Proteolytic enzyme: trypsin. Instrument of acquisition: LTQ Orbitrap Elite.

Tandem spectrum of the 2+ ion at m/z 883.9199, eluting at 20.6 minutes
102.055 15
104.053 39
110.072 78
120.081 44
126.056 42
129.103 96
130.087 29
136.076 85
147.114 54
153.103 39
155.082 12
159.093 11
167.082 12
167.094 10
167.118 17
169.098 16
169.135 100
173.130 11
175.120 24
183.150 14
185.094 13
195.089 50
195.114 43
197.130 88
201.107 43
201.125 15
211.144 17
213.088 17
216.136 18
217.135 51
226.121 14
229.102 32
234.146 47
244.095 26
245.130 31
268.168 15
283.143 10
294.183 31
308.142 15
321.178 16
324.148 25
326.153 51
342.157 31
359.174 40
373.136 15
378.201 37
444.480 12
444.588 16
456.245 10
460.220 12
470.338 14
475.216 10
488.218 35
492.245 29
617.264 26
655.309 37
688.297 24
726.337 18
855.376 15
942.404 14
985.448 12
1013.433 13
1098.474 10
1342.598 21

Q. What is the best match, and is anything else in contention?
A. VPPMPFNEEAYNGSSK, near certain

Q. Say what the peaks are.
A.
102.055  imm E
104.053  imm M
120.081  imm F
129.103  y1-H2O
130.087  y1-NH3
136.076  imm Y
147.114  y1
169.135  a2
197.130  b2
216.136  y2-H2O
234.146  y2
294.183  b3
321.178  y3
326.153  internal PPM
359.174  internal PFN
373.136  internal NEE
378.201  y4
475.216  y5-NH3
488.218  internal PFNE
492.245  y5
617.264  internal PFNEE
655.309  y6
688.297  internal PFNEEA
1098.474  y10
1342.598  y12

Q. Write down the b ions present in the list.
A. b2 and b3.

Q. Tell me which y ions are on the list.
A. y1, y2, y3, y4, y5, y6, y10 and y12.